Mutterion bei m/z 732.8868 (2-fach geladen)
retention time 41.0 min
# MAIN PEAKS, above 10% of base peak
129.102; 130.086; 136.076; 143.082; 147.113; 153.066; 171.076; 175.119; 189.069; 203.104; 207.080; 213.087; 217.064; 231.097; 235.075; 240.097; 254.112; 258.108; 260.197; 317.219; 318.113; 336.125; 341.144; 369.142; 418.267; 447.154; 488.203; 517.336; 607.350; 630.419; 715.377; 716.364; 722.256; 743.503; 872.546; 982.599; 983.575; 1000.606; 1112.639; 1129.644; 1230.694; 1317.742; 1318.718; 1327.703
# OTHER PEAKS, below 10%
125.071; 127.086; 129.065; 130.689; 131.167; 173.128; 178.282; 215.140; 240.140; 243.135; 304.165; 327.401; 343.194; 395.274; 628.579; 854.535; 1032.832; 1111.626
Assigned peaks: y(1) at 147.113, y(2) at 260.197, y(3) at 317.219, y(4) at 418.267, y(5) at 517.336, y(6) at 630.419, y(7) at 743.503, y(8) at 872.546, y(9) at 1000.606, y(10) at 1129.644, y(11) at 1230.694, b(2) at 235.075, b(3) at 336.125, y(1)-H2O at 129.102, y(1)-NH3 at 130.086, y(8)-H2O at 854.535, y(9)-H2O at 982.599, y(9)-NH3 at 983.575, b(2)-CH4SO at 171.076, b(2)-H2O at 217.064, b(3)-H2O at 318.113, b(4)-H2O at 447.154, a(2) at 207.080, internal-TE-CO at 203.104, internal-TE-H2O at 213.087, internal-EI-CO at 215.140, internal-TE at 231.097, internal-EQ-H2O at 240.097, internal-EI at 243.135, internal-EQ at 258.108, internal-TEQE at 488.203
Interpretation: M[Oxidation]STEQEILVTGIK - firm
Elemental formula: C62H109N15O23S | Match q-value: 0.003 | Precursor neutral mass: 1463.759 Da

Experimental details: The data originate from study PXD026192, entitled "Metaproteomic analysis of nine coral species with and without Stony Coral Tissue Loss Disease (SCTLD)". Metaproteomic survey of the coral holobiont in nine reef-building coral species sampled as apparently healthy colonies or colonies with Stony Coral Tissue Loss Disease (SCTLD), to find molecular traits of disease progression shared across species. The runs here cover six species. Recorded for this sample: organism: Pseudodiploria strigosa; material: coral nubbin (tissue with skeleton). Proteins were subjected to digestion with trypsin. Instrument | Orbitrap Fusion Lumos.